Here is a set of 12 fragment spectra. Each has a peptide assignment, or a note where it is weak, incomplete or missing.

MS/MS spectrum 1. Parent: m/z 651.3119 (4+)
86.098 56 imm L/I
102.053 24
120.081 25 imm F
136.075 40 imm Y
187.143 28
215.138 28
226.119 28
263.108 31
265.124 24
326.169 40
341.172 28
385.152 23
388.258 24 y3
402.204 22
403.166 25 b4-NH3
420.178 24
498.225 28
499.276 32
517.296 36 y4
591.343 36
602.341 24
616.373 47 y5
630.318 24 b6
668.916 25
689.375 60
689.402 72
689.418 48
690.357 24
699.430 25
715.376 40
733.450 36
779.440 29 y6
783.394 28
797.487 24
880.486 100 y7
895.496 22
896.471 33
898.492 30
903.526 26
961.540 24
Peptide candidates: {"GNFTLPEVAEC[Carbamidomethyl]FDEITYVELQK": 0.90}
Modified residues: carbamidomethylation on C11
Monoisotopic mass: 2601.2309 Da
Bond coverage: 6 of 21
Taxon: Homo sapiens
Order not shown by the fragments: G1-P6, E7-I15, L20-K22

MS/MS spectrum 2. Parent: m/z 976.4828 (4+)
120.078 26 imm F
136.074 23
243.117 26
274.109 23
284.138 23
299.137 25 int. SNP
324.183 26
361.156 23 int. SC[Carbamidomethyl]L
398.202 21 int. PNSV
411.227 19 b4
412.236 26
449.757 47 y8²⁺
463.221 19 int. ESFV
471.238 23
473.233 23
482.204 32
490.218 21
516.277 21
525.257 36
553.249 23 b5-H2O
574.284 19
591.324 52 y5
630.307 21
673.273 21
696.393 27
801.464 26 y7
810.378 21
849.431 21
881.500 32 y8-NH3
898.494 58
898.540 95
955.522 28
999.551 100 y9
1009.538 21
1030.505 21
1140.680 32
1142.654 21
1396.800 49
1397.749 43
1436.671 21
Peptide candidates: {"[Gln->pyro-Glu]-QLVSC[Carbamidomethyl]LESFVNQEDSASSNPFALPNSVTPPLPTFAR": 0.60}

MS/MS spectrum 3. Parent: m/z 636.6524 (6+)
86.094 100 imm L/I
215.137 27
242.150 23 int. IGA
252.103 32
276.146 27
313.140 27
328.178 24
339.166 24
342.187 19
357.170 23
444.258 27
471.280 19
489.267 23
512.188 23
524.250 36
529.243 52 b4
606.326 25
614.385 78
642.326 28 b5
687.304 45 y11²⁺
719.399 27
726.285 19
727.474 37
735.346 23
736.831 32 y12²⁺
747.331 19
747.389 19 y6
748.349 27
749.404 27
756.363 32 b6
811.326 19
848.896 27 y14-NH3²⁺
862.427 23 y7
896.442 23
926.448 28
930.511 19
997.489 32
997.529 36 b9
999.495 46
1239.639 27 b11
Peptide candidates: {"DYIHINIGALELSANHNILQIVDVC[Carbamidomethyl]HDVEKDEK": 0.90}
Modified residues: carbamidomethylation on C25
Monoisotopic mass: 3813.8996 Da
Bond coverage: 9 of 32
Taxon: Homo sapiens
Order not shown by the fragments: D1-H4, I7-A9, L10-E11, L12-I21, D23-H26, V28-K33

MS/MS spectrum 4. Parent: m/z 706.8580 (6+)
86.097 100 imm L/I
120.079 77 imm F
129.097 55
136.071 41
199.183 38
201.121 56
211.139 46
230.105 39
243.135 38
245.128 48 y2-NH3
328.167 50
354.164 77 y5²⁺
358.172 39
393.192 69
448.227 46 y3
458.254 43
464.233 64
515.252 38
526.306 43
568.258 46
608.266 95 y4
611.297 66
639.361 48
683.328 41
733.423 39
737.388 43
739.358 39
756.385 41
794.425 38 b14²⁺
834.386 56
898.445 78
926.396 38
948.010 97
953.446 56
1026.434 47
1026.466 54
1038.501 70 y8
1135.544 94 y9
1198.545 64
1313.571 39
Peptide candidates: {"VLISNHVTPFDHNIVNLLTTC[Carbamidomethyl]STPLLNSPPSFVC[Carbamidomethyl]WSR": 0.60}

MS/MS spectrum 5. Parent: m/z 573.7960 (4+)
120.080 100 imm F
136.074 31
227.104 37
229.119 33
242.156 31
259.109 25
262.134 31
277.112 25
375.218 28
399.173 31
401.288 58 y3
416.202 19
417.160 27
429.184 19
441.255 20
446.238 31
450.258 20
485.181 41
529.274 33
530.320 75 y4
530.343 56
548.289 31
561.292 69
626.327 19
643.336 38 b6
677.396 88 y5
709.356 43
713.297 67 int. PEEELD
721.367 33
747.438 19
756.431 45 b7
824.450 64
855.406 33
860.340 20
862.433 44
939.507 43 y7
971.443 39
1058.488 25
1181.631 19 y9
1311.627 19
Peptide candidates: {"ILTNSNLPEEELDFFEILR": 0.90}
Modified residues: none
Monoisotopic mass: 2291.1685 Da
Bond coverage: 7 of 18
Taxon: Homo sapiens
Order not shown by the fragments: I1-N6, P8-E10, E11-L12, D13-F14, I17-R19

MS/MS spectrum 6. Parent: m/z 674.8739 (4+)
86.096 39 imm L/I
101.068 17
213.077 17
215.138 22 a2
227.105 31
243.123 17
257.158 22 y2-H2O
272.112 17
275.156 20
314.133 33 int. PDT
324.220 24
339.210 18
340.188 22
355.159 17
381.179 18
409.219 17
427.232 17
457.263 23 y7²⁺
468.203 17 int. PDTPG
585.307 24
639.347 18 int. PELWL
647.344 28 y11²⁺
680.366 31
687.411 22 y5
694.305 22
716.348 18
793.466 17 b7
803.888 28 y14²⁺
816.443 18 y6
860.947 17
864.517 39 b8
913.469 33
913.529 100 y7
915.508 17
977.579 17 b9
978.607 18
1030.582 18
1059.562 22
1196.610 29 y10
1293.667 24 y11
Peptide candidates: {"ELVQPLLALLPDTPGPEPELWLQK": 0.90}
Modified residues: none
Monoisotopic mass: 2695.4837 Da
Bond coverage: 9 of 23
Taxon: Homo sapiens
Order not shown by the fragments: E1-L7, P11-T13, G15-E17, L20-K24

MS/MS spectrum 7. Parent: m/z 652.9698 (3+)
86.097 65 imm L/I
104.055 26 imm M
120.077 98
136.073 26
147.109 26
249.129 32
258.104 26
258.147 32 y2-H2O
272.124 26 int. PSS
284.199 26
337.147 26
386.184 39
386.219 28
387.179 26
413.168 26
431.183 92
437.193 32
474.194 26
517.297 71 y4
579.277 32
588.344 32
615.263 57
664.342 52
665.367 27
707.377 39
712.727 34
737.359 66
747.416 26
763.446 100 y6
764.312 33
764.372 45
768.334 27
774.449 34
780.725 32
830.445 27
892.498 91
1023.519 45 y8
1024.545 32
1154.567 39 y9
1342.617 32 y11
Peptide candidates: {"[Gln->pyro-Glu]-QAFTPSSTMMEVFLQEK": 0.90}
Modified residues: cyclisation to pyroglutamate on the N-terminus
Monoisotopic mass: 1955.9009 Da
Bond coverage: 5 of 16
Taxon: Homo sapiens
Order not shown by the fragments: Q1-S6, S7-T8, M10-E11, V12-F13, L14-K17

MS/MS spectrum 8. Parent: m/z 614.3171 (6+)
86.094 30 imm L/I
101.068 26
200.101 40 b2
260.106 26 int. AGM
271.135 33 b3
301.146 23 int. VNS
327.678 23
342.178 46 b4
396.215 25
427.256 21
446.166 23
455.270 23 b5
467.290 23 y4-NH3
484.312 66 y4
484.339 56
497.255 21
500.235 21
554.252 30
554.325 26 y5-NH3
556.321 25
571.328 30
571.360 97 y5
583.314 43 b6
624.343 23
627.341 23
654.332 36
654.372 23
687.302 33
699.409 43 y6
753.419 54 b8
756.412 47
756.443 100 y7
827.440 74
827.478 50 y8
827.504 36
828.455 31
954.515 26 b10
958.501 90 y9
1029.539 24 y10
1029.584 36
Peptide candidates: {"AQAALQAVNSVQSGNLALAASAAAVDAGMAMAGQSPVLR": 0.90}
Modified residues: none
Monoisotopic mass: 3679.8774 Da
Bond coverage: 14 of 38
Taxon: Homo sapiens
Order not shown by the fragments: A1-Q2, A7-V8, N9-S10, V11-M29, P36-R39

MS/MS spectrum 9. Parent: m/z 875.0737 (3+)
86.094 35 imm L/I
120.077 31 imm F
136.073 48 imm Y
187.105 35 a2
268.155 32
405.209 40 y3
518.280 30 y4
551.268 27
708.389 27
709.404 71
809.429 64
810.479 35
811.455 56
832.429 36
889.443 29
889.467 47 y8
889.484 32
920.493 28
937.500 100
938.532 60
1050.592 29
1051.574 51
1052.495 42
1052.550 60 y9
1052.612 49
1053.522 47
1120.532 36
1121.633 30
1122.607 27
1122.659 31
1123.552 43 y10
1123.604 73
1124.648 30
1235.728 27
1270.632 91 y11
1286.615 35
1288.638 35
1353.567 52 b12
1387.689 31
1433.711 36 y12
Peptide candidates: {"DVTGPDEESFLYFAYGSNLLTER": 0.90}
Modified residues: none
Monoisotopic mass: 2622.2126 Da
Bond coverage: 7 of 22
Taxon: Homo sapiens
Order not shown by the fragments: D1-L11, G16-L19, T21-R23

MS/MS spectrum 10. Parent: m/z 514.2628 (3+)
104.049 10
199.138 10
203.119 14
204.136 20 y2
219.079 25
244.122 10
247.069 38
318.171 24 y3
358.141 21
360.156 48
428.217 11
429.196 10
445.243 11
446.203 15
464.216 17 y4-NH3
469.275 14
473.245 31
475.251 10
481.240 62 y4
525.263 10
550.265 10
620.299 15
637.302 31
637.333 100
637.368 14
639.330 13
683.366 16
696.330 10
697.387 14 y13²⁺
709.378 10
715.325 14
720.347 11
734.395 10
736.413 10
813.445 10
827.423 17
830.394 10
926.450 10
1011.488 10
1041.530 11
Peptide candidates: {"M[Oxidation]TSSPVSRVVYNGK": 0.90}
Modified residues: oxidation on M1
Monoisotopic mass: 1539.7715 Da
Bond coverage: 4 of 13
Taxon: Homo sapiens
Order not shown by the fragments: T2-V10, G13-K14

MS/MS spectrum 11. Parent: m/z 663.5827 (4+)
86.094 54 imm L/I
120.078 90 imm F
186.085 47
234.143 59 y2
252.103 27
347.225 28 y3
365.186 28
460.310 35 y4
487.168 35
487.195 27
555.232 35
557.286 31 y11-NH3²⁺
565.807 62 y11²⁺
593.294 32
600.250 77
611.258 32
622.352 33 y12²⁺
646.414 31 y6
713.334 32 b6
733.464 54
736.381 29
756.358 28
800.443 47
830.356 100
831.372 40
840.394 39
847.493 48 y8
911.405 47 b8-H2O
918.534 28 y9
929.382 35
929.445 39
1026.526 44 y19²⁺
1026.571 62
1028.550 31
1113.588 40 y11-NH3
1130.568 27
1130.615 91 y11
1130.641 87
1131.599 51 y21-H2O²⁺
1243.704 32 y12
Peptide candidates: {"NQEDLLSEFGQFLPDANSSVLLSK": 0.90}
Modified residues: none
Monoisotopic mass: 2650.3126 Da
Bond coverage: 10 of 23
Taxon: Homo sapiens
Order not shown by the fragments: N1-L5, S7-F12, P14-D15, N17-S18, S19-V20, S23-K24

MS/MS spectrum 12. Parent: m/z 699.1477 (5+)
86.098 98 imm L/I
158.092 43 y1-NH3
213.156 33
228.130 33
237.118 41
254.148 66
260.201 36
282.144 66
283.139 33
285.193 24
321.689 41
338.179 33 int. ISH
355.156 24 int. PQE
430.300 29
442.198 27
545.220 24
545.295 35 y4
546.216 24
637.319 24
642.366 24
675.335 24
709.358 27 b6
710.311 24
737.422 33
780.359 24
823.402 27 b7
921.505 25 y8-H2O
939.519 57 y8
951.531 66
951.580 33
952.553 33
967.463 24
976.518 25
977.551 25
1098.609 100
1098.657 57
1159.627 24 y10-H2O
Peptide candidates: {"NQQPQINEEISHLISFC[Carbamidomethyl]LYHTPVTPQELR": 0.60}

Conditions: Sample: Homo sapiens. Shotgun proteome profiling of a human induced pluripotent stem cell line using a long monolithic silica C18 column without prefractionation. Replicate injections were measured to build a protein database; no experimental comparison is designed. Digested with trypsin. These spectra were measured on TripleTOF 5600.